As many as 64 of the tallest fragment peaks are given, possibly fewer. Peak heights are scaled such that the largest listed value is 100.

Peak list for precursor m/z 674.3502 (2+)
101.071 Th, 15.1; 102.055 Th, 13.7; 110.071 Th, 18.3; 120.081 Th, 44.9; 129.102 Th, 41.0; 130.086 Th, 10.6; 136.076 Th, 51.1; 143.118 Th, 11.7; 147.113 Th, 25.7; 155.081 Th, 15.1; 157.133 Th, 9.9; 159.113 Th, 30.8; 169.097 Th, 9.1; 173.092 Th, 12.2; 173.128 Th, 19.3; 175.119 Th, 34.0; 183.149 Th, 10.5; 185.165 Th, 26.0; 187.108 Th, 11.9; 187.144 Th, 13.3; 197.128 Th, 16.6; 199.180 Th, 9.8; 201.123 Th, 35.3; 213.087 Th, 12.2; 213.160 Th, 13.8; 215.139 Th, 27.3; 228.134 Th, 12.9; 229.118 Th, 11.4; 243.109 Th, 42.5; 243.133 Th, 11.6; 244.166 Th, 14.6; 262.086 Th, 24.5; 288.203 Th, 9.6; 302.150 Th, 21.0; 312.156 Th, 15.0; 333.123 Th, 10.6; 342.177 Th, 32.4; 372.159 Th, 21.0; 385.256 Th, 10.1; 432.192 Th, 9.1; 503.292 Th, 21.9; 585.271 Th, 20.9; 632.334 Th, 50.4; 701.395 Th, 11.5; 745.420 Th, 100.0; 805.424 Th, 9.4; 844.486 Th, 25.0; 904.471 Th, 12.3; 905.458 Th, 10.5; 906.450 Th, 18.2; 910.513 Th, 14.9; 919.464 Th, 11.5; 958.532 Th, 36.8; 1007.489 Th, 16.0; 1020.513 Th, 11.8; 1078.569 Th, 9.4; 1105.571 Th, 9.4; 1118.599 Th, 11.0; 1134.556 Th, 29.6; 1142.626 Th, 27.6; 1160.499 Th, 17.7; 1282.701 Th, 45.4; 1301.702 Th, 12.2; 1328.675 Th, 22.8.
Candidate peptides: {"ELM[Oxidation]NVIESLQR": "99%"}
PTMs: oxidation on M3 | Precursor error: -0.4 ppm | Explained intensity: 29% | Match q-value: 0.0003 | Order not fixed by the main ion series: E1-L2, S8-Q10
Ions assigned: 101.071 (imm(Q)); 102.055 (a1); 175.119 (y1); 215.139 (a2); 243.133 (b2); 372.159 (b3-H2O); 503.292 (y4); 585.271 (b5-H2O); 632.334 (y5); 745.420 (y6); 844.486 (y7); 958.532 (y8); 1105.571 (y9)

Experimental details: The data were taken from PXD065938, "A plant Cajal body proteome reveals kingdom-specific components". Organism(s): Nicotiana benthamiana. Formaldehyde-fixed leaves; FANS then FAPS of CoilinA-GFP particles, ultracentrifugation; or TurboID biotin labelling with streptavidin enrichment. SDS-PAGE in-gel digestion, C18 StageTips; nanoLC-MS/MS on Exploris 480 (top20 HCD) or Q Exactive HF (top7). Experimental condition: material: leaf nuclear fractions and isolated Cajal bodies; extract: fluorescence-activated sorted nuclei and particles, crosslink reversed; method: label-free, Orbitrap Exploris 480, top20 HCD; pooled peak list. The digest was prepared with trypsin. Charge deconvolution was applied to those fragments whose charge was readable.